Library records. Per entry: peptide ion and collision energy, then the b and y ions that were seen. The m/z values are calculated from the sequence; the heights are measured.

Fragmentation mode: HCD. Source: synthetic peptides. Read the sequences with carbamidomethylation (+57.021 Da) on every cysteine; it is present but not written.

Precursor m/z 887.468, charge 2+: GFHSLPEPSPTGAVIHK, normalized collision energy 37
(147.113 6) "y1"
(284.172 54) "y2"
(342.156 100) "b3"
(397.256 17) "y3"
(411.745 1) "y8^2+"
(429.188 100) "b4"
(496.324 6) "y4"
(525.256 13) "b10^2+"
(542.272 21) "b5"
(567.361 4) "y5"
(624.383 8) "y6"
(639.325 3) "b6"
(639.809 1) "b13^2+"
(725.430 3) "y7"
(768.367 6) "b7"
(822.483 27) "y8"
(909.515 7) "y9"
(952.452 3) "b9"
(1006.568 51) "y10"
(1135.611 4) "y11"
(1232.663 59) "y12"
(1278.611 6) "b13"
(1345.747 6) "y13"
(1377.680 4) "b14"
(1432.779 6) "y14"

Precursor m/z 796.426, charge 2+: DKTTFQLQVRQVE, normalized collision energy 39
(148.060 19) "y1"
(244.129 100) "b2"
(247.129 4) "y2"
(345.177 46) "b3"
(375.187 5) "y3"
(446.225 14) "b4"
(531.289 58) "y4"
(593.293 5) "b5"
(609.336 4) "b10^2+"
(630.357 45) "y5"
(721.352 3) "b6"
(758.416 58) "y6"
(834.436 1) "b7"
(871.500 81) "y7"
(999.558 76) "y8"
(1146.627 72) "y9"
(1247.674 61) "y10"
(1348.722 36) "y11"

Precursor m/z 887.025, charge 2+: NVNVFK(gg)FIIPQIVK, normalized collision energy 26
(147.113 4) "y1"
(214.119 22) "b2"
(246.181 8) "y2"
(328.162 24) "b3"
(359.265 5) "y3"
(427.230 32) "b4"
(487.324 3) "y4"
(574.298 9) "b5"
(584.377 100) "y5"
(600.379 3) "y9^2+"
(673.913 6) "y10^2+"
(697.461 30) "y6"
(723.448 8) "y11^2+"
(764.438 3) "b12^2+"
(780.469 30) "y12^2+"
(810.545 22) "y7"
(813.972 3) "b13^2+"
(816.436 18) "b6"
(830.003 23) "y13^2+"
(957.613 50) "y8"
(963.505 12) "b7"
(1076.589 18) "b8"
(1189.673 42) "b9"
(1199.751 26) "y9"
(1346.819 37) "y10"
(1445.888 9) "y11"
(1527.868 3) "b12"
(1559.931 5) "y12"

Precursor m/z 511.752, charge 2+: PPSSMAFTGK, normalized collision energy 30
(147.113 45) "y1"
(195.113 10) "b2"
(204.134 30) "y2"
(282.145 4) "b3"
(305.182 20) "y3"
(369.177 4) "b4"
(452.250 11) "y4"
(463.226 100) "y9^2+"
(500.217 5) "b5"
(523.287 12) "y5"
(571.254 16) "b6"
(654.328 4) "y6"
(718.323 12) "b7"
(741.360 26) "y7"
(819.371 8) "b8"
(828.392 47) "y8"
(925.445 93) "y9"

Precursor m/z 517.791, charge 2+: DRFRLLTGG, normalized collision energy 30
(133.061 5) "y2"
(234.108 10) "y3"
(451.764 5) "b7^2+"
(460.277 100) "y5"
(763.446 10) "y7"

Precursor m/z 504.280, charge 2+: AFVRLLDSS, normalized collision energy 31
(106.050 34) "y1"
(193.082 42) "y2"
(219.113 31) "b2"
(294.187 2) "b5^2+"
(308.109 6) "y3"
(318.181 2) "b3"
(350.729 2) "b6^2+"
(408.242 5) "b7^2+"
(421.193 2) "y4"
(451.758 2) "b8^2+"
(474.282 15) "b4"
(587.366 20) "b5"
(690.378 21) "y6"
(700.450 55) "b6"
(789.446 73) "y7"
(815.477 100) "b7"
(902.509 26) "b8"
(936.515 7) "y8"

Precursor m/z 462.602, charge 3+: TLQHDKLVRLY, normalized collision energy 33
(182.081 67) "y1"
(215.139 24) "b2"
(295.165 7) "y2"
(396.261 4) "y6^2+"
(451.266 38) "y3"
(522.303 85) "y8^2+"
(546.320 5) "b9^2+"
(550.335 100) "y4"
(586.333 29) "y9^2+"
(595.283 16) "b5"
(642.875 64) "y10^2+"
(663.419 82) "y5"
(723.378 5) "b6"
(791.514 55) "y6"
(906.541 78) "y7"
(1043.600 18) "y8"

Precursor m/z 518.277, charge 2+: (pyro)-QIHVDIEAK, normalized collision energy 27
(147.113 42) "y1"
(218.150 76) "y2"
(225.123 7) "b2"
(362.182 71) "b3"
(406.219 100) "y7^2+"
(460.277 22) "y4"
(461.251 40) "b4"
(575.304 47) "y5"
(576.278 45) "b5"
(674.372 50) "y6"
(689.362 21) "b6"
(818.404 76) "b7"
(889.441 21) "b8"

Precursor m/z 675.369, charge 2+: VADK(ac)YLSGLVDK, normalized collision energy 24
(147.113 17) "y1"
(171.113 28) "b2"
(262.140 75) "y2"
(286.140 31) "b3"
(361.208 40) "y3"
(456.245 35) "b4"
(474.292 7) "y4"
(531.314 40) "y5"
(532.803 14) "y9^2+"
(590.316 62) "y10^2+"
(618.346 82) "y6"
(619.309 36) "b5"
(625.835 30) "y11^2+"
(731.430 78) "y7"
(732.393 31) "b6"
(819.425 13) "b7"
(876.446 10) "b8"
(894.493 100) "y8"
(989.530 31) "b9"
(1064.599 18) "y9"
(1088.599 25) "b10"
(1179.626 53) "y10"
(1203.626 9) "b11"
(1250.663 12) "y11"

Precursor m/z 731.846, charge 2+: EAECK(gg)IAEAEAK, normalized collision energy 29
(147.113 19) "y1"
(201.087 18) "b2"
(218.150 49) "y2"
(330.130 8) "b3"
(347.193 15) "y3"
(418.230 39) "y4"
(423.195 3) "b6^2+"
(487.269 4) "y8^2+"
(490.160 3) "b4"
(547.272 32) "y5"
(567.285 29) "y9^2+"
(618.309 100) "y6"
(631.806 10) "y10^2+"
(667.324 10) "y11^2+"
(731.393 70) "y7"
(845.382 9) "b6"
(916.419 7) "b7"
(973.531 25) "y8"
(1045.462 3) "b8"
(1116.499 5) "b9"
(1133.562 19) "y9"
(1245.542 3) "b10"
(1262.604 7) "y10"